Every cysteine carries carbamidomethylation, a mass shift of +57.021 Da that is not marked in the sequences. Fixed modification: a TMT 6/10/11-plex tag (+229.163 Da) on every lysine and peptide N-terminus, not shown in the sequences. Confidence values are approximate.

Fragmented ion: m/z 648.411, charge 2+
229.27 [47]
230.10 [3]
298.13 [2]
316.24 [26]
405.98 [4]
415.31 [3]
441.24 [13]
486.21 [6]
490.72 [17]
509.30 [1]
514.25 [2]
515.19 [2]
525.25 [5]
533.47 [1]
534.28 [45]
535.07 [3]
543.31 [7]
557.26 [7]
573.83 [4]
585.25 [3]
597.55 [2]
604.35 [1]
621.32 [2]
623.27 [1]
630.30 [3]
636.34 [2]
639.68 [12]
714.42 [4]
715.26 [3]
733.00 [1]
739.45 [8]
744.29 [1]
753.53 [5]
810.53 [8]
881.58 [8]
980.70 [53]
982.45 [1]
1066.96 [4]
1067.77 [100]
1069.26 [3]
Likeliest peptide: SLLPVAAVSPL
Match confidence: 0.99
Alternatives: none
Chemical formula: C58[13C]4H107N12[15N]O16 | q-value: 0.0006 | Protein match: Ancient ubiquitous protein 1 (PAPYR_10514, A0ABQ8U8M9) | Position in protein: 117-127 | Measured neutral mass: 1294.807 Da | Peptide ends: one end was not made by the enzyme
Peak annotations:
  1067.77 b9
  980.70 b8
  229.27 y2
  316.24 y3
  639.68 parent-H2O²⁺
  881.58 b7
  810.53 b6
  739.45 b5
  557.26 y6
  543.31 b3
  486.21 y5
  525.25 b3-H2O
  753.53 y8
  415.31 y4
  298.13 y3-H2O

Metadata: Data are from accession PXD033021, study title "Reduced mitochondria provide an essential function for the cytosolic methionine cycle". Origin (species): Paratrimastix pyriformis. Sample details: material: cells; tmt channels: differential centrifugation subcellular fractions (LOPIT). Cleaved with trypsin. The instrument in this experiment was Orbitrap Fusion; ions were fragmented by CID. Fragments were measured at unit resolution, so match them within 0.5 m/z.